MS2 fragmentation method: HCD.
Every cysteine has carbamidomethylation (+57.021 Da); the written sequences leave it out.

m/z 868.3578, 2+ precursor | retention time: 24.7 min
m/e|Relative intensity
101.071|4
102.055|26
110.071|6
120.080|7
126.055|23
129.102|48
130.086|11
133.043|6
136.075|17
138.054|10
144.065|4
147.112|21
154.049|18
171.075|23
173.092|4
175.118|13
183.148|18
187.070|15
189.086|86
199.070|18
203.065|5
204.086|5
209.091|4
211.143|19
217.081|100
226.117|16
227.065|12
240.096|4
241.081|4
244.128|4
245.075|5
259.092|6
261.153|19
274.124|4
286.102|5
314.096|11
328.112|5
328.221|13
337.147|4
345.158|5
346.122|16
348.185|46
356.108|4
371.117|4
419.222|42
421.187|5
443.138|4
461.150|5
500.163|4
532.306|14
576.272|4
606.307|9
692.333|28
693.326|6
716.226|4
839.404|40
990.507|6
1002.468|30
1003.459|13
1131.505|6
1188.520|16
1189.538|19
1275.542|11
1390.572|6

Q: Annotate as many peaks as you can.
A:
  102.06 imm(E)
  120.08 imm(F)
  129.10 y1-H2O
  130.09 y1-NH3
  133.04 imm(C(cam))
  136.08 imm(Y)
  147.11 y1
  187.07 internal-GE
  189.09 a2
  199.07 b2-H2O
  203.07 internal-DS
  217.08 b2
  227.07 internal-ED-H2O
  241.08 internal-EE-H2O
  244.13 y2-NH3
  245.08 internal-ED
  259.09 internal-EE
  261.15 y2
  328.11 b3-H2O
  345.16 internal-CLA
  346.12 b3
  348.19 y3
  419.22 y4
  421.19 internal-FCL
  443.14 b4-H2O
  461.15 b4
  532.31 y5
  692.33 y6
  716.23 b7-H2O
  839.40 y7
  1002.47 y8
  1131.51 y9
  1188.52 y10
  1275.54 y11
  1390.57 y12

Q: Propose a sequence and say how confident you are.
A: SEEDSGEYFCLASNK (prob. 0.99)

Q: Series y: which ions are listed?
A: y1, y2, y3, y4, y5, y6, y7, y8, y9, y10, y11 and y12.

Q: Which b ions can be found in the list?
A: b2, b3 and b4.

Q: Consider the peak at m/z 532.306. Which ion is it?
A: The peak at m/z 532.306 is the ion y5, which here means the last 5 residues (LASNK), charge 1+.

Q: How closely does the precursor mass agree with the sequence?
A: The calculated m/z is 868.3594, so the error is -1.9 ppm.